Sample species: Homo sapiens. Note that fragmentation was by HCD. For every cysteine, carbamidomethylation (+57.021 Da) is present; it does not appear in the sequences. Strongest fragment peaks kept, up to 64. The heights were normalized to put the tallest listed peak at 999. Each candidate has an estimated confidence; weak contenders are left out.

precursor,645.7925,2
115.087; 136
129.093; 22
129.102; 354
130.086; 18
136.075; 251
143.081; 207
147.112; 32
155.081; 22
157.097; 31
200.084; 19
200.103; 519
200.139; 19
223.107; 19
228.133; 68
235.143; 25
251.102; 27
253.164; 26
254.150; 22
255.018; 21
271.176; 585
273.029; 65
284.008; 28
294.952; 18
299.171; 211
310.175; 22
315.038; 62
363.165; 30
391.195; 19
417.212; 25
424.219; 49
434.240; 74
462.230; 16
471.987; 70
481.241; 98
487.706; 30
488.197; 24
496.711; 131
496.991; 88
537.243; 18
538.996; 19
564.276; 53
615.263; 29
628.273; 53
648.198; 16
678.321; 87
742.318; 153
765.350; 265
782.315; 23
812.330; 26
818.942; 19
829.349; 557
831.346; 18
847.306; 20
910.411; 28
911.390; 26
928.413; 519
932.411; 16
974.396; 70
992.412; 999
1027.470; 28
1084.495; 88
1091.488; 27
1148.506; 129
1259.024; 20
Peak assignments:
m/z 115.09: a(2)
m/z 129.10: y(1)-H2O
m/z 130.09: y(1)-NH3
m/z 136.08: Y immonium
m/z 143.08: b(2)
m/z 147.11: y(1)
m/z 157.10: int. GV
m/z 200.10: b(3)
m/z 223.11: int. YS-CO
m/z 228.13: int. AGV
m/z 251.10: int. YS
m/z 271.18: a(4)
m/z 299.17: b(4)
m/z 310.18: y(2)
m/z 391.20: int. AGVY
m/z 424.22: y(3)
m/z 434.24: a(5)
m/z 462.23: b(5)
m/z 481.24: y(4)
m/z 487.71: y(8)-H2O 2+
m/z 488.20: y(8)-NH3 2+
m/z 496.71: y(8) 2+
m/z 537.24: y(9)-H2O 2+
m/z 564.28: y(5)-CH4SO
m/z 628.27: y(5)
m/z 678.32: y(6)-CH4SO
m/z 742.32: y(6)
m/z 765.35: y(7)-CH4SO
m/z 812.33: y(7)-NH3
m/z 829.35: y(7)
m/z 928.41: y(8)-CH4SO
m/z 974.40: y(8)-H2O
m/z 992.41: y(8)
m/z 1091.49: y(9)
m/z 1148.51: y(10)
First choice: AAGVYSNM[Oxidation]GNYK
Confidence in the match: 99%
Calculated monoisotopic mass: 1289.5710 Da
Error: -0.5 ppm
Intensity explained: 87%
Backbone bonds with an ion: 10 of 11
From protein: Dipeptidyl peptidase 3 (DPP3, Q9NY33)
Location: 96-107
Measured neutral mass: 1289.570 Da